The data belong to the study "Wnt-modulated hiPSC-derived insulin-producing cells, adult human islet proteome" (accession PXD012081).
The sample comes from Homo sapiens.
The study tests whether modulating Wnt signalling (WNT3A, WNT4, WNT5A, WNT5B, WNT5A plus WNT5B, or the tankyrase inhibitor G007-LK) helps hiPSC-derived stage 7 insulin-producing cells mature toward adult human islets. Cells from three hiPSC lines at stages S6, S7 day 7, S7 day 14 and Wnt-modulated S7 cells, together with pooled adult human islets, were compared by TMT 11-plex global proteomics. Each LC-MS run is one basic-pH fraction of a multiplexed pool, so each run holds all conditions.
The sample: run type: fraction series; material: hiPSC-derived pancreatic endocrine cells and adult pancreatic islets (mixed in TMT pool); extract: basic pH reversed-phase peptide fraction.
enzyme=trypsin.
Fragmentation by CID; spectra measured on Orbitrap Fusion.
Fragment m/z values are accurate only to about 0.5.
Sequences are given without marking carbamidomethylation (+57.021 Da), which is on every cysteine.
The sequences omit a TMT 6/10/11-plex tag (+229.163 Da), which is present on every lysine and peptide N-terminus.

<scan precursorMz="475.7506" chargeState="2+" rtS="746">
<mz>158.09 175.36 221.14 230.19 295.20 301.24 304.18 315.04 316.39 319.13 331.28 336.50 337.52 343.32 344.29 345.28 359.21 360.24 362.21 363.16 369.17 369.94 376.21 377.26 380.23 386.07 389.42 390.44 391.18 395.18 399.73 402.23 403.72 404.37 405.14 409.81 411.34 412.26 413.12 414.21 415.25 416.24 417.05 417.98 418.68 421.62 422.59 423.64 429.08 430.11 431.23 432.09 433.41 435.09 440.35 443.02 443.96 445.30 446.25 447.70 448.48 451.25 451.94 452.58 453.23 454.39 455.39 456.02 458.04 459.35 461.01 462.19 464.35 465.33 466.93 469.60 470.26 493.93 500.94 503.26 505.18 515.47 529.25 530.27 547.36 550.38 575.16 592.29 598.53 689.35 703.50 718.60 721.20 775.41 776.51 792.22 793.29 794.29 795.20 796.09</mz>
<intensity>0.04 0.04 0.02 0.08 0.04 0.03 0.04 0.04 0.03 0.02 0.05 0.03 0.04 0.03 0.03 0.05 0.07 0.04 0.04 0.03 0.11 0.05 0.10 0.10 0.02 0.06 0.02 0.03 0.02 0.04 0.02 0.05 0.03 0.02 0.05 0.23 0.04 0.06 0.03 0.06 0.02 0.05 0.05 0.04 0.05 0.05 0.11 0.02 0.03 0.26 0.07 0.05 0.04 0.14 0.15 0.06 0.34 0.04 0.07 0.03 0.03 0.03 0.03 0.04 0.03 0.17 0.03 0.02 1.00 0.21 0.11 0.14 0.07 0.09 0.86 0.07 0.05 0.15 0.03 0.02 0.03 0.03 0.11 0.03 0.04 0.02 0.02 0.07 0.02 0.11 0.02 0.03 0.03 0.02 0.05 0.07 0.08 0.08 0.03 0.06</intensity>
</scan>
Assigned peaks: 359.21 [y_3 +PSR], 446.25 [y_4 +S], 503.26 [y_5 +G], 377.26 [b_1 +M(+15.99)], 505.18 [b_3 +AG], 592.29 [b_4 +S], 689.35 [b_5 +P], 776.51 [b_6 +S], 430.11 [b_2-H2O], 466.93 [precursor-H2O 2+], 431.23 [b_2-H2O 13C]
Interpretation: M(+15.99)AGSPSR (prob. 90%)
Molecular formula: C35[13C]4H68N11[15N]O13S | Calculated mass: 949.4854 Da | Mass error: +1.3 ppm | Share of listed intensity explained: 22% | Bond coverage: 6 of 6 | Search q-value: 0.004 | Protein: Ammonium transporter Rh type B (RHBG, Q9H310) | Residues: 1-7 | Neutral mass: 949.487 Da